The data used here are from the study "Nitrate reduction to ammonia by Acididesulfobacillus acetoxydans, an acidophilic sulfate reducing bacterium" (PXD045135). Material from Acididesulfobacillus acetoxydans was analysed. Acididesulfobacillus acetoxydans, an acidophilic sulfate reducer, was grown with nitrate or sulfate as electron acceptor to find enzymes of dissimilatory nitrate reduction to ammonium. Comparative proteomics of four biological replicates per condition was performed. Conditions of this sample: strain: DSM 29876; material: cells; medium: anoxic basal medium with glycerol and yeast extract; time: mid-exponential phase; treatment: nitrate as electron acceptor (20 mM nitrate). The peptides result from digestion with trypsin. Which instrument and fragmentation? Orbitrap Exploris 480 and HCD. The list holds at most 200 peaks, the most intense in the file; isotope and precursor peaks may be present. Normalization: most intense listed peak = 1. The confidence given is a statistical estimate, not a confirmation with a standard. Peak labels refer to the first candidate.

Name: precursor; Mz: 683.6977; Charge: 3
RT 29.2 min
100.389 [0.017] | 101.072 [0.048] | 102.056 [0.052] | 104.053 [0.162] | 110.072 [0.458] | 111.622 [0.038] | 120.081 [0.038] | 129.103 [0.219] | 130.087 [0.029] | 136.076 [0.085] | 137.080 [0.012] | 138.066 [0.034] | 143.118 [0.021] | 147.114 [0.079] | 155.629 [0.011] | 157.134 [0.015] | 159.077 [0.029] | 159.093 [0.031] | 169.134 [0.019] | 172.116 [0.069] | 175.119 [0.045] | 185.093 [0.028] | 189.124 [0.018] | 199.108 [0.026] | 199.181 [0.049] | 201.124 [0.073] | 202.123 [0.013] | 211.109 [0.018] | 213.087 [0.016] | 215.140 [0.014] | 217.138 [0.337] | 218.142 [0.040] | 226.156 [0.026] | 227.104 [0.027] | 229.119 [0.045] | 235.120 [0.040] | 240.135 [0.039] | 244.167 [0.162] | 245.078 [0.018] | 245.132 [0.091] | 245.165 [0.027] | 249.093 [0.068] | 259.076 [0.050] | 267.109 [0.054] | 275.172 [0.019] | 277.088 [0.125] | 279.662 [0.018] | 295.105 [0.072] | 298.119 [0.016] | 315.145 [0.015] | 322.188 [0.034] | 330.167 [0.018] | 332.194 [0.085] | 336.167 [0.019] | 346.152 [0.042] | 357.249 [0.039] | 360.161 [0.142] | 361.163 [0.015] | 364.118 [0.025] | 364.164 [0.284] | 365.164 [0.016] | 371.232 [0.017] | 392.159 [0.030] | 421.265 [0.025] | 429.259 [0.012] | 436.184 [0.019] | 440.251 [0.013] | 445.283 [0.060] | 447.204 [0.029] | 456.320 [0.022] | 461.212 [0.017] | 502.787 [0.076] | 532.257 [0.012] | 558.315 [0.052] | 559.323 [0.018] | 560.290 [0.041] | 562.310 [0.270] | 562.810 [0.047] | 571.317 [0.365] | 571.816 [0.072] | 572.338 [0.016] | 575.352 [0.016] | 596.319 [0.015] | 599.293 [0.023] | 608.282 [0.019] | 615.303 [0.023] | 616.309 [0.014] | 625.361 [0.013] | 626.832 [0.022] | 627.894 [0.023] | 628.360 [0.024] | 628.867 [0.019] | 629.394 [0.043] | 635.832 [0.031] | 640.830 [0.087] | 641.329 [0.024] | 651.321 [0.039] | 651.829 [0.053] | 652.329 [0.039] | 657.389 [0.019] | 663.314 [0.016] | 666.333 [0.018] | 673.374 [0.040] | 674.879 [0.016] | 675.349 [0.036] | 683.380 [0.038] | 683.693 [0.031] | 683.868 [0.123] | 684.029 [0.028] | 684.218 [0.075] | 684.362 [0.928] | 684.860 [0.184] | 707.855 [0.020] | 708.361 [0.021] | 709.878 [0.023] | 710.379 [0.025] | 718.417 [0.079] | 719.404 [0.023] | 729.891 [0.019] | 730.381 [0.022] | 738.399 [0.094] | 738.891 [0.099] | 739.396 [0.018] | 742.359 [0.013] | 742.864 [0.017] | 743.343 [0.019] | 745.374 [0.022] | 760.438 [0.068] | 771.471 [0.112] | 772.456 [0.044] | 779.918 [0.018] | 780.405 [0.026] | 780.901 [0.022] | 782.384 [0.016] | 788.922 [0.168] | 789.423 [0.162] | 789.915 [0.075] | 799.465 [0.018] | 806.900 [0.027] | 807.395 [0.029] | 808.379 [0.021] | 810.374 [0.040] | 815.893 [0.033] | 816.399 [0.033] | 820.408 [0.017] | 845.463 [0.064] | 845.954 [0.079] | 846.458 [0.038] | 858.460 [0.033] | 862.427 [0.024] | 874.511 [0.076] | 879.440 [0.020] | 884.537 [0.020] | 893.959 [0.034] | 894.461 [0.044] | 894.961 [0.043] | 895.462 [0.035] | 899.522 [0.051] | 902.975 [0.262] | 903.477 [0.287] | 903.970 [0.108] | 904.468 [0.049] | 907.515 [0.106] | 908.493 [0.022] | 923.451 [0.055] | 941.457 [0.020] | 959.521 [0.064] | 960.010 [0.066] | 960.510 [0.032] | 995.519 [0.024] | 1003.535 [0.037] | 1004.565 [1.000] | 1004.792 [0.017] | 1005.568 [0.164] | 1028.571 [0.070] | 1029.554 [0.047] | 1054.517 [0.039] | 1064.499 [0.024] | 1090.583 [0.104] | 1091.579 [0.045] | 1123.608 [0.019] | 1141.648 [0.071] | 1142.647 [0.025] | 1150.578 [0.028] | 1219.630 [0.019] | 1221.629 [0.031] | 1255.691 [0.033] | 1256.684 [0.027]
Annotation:
m/z 175.119: y1+
m/z 322.188: y2+
m/z 421.265: y3+
m/z 558.315: y4+
m/z 279.662: y4++
m/z 657.389: y5+
m/z 899.522: y7+
m/z 1028.571: y8+
m/z 1141.648: y9+
m/z 1255.691: y10+
m/z 628.360: y10++
m/z 709.878: y11++
m/z 738.399: y12++
m/z 788.922: y13++
m/z 845.463: y14++
m/z 902.975: y15++
m/z 959.521: y16++
m/z 245.132: b2+
m/z 360.161: b3+
m/z 729.891: y12-NH3++
m/z 779.918: y13-H2O++
m/z 780.405: y13-NH3++
m/z 893.959: y15-H2O++
m/z 894.461: y15-NH3++
m/z 217.138: a2+
m/z 683.693: precursor+++
m/z 330.167: int. DLT
m/z 371.232: int. LEK
m/z 436.184: int. TGYN
m/z 102.056: Imm-E
m/z 104.053: Imm-M
m/z 110.072: Imm-H
m/z 120.081: Imm-F
m/z 136.076: Imm-Y
m/z 137.080: Imm-Y iso1
m/z 218.142: a2+ iso1
m/z 361.163: b3+ iso1
m/z 559.323: y4+ iso1
m/z 628.867: y10++ iso1
m/z 684.029: precursor+++ iso1
m/z 710.379: y11++ iso1
m/z 780.901: y13-NH3++ iso1
m/z 789.423: y13++ iso1
m/z 894.961: y15-NH3++ iso1
m/z 895.462: y15-NH3++ iso2
m/z 903.477: y15++ iso1
m/z 1142.647: y9+ iso1
m/z 1256.684: y10+ iso1
Best hit: MLDLTGYNLEKNVHVFR 99%
Mass error: +9.7 ppm | Matched intensity: 29% | Cleavages seen: 15 of 16 | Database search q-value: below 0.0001 | Source protein: Cyclic pyranopterin phosphate synthase (DEACI_0403, A0A8S0XAG3) | Residues: 1-17 | Species: Acididesulfobacillus acetoxydans | Measured neutral mass: 2048.071 Da | Order taken from the database: K11-N12